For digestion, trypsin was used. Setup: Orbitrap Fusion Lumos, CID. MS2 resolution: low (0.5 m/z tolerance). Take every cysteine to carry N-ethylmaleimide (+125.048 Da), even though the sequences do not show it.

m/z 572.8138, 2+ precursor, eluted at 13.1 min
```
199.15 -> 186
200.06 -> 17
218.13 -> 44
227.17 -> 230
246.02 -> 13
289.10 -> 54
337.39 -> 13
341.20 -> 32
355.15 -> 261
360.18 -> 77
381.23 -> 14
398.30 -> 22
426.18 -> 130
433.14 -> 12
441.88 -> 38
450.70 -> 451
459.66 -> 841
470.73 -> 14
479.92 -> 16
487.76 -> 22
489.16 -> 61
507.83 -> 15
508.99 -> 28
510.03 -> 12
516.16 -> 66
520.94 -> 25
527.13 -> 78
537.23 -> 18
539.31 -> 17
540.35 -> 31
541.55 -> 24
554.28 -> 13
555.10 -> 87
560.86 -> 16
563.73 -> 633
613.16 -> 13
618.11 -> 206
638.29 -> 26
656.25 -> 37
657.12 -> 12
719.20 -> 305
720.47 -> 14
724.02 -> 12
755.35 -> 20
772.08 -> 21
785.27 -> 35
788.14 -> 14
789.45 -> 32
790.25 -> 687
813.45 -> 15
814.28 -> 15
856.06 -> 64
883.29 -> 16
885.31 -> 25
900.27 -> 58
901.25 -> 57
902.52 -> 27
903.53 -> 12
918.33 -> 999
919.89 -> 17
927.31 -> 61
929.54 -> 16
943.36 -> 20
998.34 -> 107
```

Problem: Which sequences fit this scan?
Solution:
#1 LIQATEEAAAK | very strong

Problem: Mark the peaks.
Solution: 918.33 [y(9)]; 459.66 [y(9)++]; 790.25 [y(8)]; 563.73 [p-H2O++]; 450.70 [y(9)-H2O++]; 719.20 [y(7)]; 355.15 [b(3)]; 227.17 [b(2)]; 618.11 [y(6)]; 199.15 [a(2)]; 426.18 [b(4)]; 998.34 [b(10)]; 527.13 [b(5)]; 360.18 [y(4)]; 516.16 [y(10)++]; 927.31 [b(9)]; 489.16 [y(5)]; 900.27 [y(9)-H2O]; 289.10 [y(3)]; 218.13 [y(2)]; 656.25 [b(6)]; 785.27 [b(7)]; 638.29 [b(6)-H2O]; 398.30 [a(4)]; 657.12 [b(6) iso1]